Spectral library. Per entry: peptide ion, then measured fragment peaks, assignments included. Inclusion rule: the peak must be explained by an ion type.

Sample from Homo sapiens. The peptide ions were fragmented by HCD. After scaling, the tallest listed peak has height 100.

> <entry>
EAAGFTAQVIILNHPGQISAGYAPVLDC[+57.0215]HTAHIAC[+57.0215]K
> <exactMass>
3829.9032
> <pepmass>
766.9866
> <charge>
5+
Product m/z	rel_int %	label
101.07	19	Imm-Q
110.07	15	Imm-H
120.08	29	Imm-F
129.10	8	y1-H2O
136.08	71	Imm-Y
155.08	10	int(PG)
169.13	26	int(PV-CO)
173.09	17	a2
183.08	11	b2-H2O
193.10	11	int(GY-CO)
197.13	21	int(PV)
200.10	14	int(AQ)
201.09	12	b2
221.09	9	int(GY)
254.11	15	b3-H2O
283.14	15	int(PGQ)
292.13	11	int(AGY)
301.15	14	int(TAQ)
307.14	26	y2
311.13	22	b4-H2O
365.19	9	int(LNH)
378.18	32	y3
425.24	10	int(PVLD)
448.22	10	int(FTAQ)
458.20	10	b5-H2O
491.26	11	y4
507.91	18	y13^3+
549.25	14	y9^2+
559.25	21	b6-H2O
577.26	8	b6
628.32	11	y5
630.29	9	b7-H2O
663.31	26	y11^2+
699.36	8	y6
758.35	8	b8-H2O
761.37	100	y13^2+
776.35	14	b8
796.88	26	y14^2+
800.41	8	y7
857.41	18	b9-H2O
875.42	14	b9
906.93	12	y16^2+
907.43	18	y16^2+ iso1
948.48	14	y26^3+
985.96	9	y18^2+
1097.49	13	y9
1183.57	11	y22^2+
1212.52	12	y10
1325.59	9	y11
1521.73	17	y13
//
Estimated confidence: 99%